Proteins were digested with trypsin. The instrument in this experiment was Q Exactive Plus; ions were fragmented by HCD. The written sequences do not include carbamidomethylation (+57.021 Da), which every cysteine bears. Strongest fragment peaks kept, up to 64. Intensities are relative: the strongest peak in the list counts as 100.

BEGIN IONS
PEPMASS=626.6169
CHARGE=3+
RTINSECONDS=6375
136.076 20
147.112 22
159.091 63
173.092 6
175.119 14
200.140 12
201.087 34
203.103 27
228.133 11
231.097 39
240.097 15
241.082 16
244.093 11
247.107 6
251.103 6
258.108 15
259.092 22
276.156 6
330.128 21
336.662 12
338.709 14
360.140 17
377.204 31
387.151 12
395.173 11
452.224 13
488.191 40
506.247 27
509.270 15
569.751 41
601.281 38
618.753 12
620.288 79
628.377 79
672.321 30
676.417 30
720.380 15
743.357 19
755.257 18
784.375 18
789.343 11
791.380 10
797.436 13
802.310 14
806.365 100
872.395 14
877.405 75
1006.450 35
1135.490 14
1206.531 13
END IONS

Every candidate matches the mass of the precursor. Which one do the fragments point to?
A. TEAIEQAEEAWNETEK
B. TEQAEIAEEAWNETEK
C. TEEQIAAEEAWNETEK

TEEQIAAEEAWNETEK, choice C. The matched b and y ions number 14 for A, 14 for B and 17 for C.

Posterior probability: 99%
Labelled peaks: 147.112 y1 | 159.091 immonium W | 173.092 internal AE-CO | 201.087 internal AE | 203.103 a2 | 231.097 b2 | 240.097 internal EQ-H2O | 241.082 internal EE-H2O | 244.093 internal NE | 258.108 internal EQ | 259.092 internal EE | 276.156 y2 | 330.128 internal AEE | 360.140 b3 | 377.204 y3 | 387.151 internal EEQ | 395.173 y6-NH3++ | 488.191 b4 | 506.247 y4 | 601.281 b5 | 620.288 y5 | 672.321 b6 | 743.357 b7 | 789.343 y6-NH3 | 806.365 y6 | 872.395 b8 | 877.405 y7 | 1006.450 y8 | 1135.490 y9 | 1206.531 y10